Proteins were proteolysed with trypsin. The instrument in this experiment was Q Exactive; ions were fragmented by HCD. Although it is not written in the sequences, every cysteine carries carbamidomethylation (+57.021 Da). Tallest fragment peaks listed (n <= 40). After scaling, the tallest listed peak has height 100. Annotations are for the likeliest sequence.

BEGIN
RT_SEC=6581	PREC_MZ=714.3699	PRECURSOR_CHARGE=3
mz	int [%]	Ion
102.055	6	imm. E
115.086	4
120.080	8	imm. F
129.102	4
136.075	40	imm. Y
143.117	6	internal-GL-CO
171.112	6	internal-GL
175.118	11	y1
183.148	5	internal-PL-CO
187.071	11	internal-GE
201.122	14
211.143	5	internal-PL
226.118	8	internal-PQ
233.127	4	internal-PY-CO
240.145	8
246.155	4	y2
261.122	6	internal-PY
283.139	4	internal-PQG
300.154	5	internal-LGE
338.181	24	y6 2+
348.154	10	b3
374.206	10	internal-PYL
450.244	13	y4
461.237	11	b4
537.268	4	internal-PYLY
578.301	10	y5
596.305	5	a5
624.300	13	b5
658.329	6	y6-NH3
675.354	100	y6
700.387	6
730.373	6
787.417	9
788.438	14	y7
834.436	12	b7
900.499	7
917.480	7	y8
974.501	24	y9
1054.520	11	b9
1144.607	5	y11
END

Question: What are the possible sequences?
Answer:
1) SPYLYPLYGLGELPQGFAR (confidence 0.99)

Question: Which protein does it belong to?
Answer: Rab GDP dissociation inhibitor alpha (GDI1, P31150, Homo sapiens), residues 222 to 240 (not unique: other genes encoding it, 1).